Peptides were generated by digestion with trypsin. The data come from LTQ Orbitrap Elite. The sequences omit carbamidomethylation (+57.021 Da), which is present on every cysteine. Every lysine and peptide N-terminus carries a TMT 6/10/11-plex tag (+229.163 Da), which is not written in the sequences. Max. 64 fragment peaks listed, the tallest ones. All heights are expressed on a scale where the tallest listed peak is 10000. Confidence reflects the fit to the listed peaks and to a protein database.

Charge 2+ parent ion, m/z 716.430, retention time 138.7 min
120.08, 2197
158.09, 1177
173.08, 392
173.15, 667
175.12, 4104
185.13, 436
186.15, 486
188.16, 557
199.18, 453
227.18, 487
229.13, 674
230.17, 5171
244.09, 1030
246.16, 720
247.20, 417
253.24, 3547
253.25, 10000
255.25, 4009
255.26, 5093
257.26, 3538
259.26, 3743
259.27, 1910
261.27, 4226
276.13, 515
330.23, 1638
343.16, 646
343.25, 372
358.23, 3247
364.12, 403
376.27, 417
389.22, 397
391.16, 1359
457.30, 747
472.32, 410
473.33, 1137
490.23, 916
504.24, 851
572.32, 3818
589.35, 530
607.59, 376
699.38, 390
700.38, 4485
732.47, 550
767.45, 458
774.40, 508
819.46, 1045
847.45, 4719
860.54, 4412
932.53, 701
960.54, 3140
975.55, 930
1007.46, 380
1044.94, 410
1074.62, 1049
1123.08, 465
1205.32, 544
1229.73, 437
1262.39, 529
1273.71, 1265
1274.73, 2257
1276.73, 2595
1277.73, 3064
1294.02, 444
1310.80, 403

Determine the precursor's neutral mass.
Using (m/z − 1.00728) × 2, the mass is 1430.845 Da.

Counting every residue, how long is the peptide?
A total of 10 residues.

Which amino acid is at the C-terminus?
Arginine, i.e. R.

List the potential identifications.
QVDQFLIIAR [99%]

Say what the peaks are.
230.17 whole tag
847.45 b5
700.38 b4
860.54 y7
175.12 y1
572.32 b3
358.23 b1
960.54 b6
120.08 immonium F
330.23 a1
391.16 int(DQF)
158.09 y1-17
1074.62 y9
819.46 a5
975.55 y8
490.23 int(VDQF)
504.24 int(DQFL)
457.30 b2
246.16 y2
229.13 y2-17
343.16 int(VDQ)
732.47 y6
472.32 y4
389.22 int(QFL)

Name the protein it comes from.
Metastasis-associated protein MTA (MGAL_10B092860, A0A8B6DSR0), residues 193 to 202.

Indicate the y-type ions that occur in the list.
y1, y2, y4, y6, y7, y8 and y9.